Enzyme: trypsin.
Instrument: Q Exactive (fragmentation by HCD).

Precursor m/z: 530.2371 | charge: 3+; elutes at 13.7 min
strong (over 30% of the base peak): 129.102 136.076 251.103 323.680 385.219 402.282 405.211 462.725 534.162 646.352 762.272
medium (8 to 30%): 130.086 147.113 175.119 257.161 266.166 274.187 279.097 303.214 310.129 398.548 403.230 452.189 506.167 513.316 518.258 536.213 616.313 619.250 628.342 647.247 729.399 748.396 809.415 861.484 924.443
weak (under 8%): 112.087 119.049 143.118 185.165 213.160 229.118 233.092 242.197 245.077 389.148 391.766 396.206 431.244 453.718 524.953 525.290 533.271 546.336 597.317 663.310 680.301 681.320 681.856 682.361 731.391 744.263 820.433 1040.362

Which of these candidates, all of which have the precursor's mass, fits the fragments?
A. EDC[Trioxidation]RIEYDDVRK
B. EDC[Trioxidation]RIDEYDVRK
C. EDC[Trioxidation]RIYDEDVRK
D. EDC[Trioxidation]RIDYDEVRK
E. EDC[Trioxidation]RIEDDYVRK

Best fit: D

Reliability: probable, 90%
Interpreted peaks: 147.113 is y1 | 303.214 is y2 | 402.282 is y3 | 266.166 is y4 2+ | 646.352 is y5 | 323.680 is y5 2+ | 809.415 is y6 | 405.211 is y6 2+ | 924.443 is y7 | 462.725 is y7 2+ | 597.317 is y9 2+ | 398.548 is y9 3+ | 245.077 is b2 | 129.102 is y1-H2O | 130.086 is y1-NH3 | 513.316 is y4-H2O | 257.161 is y4-H2O 2+ | 628.342 is y5-H2O | 396.206 is y6-H2O 2+ | 453.718 is y7-H2O 2+ | 534.162 is b4-H2O | 647.247 is b5-H2O | 762.272 is b6-H2O | 1040.362 is b8-H2O | 229.118 is internal ID | 251.103 is internal DY-CO | 279.097 is internal DY | 385.219 is internal RID | 536.213 is internal DC[Trioxidation]RI | 112.087 is R-NH3 immonium | 136.076 is Y immonium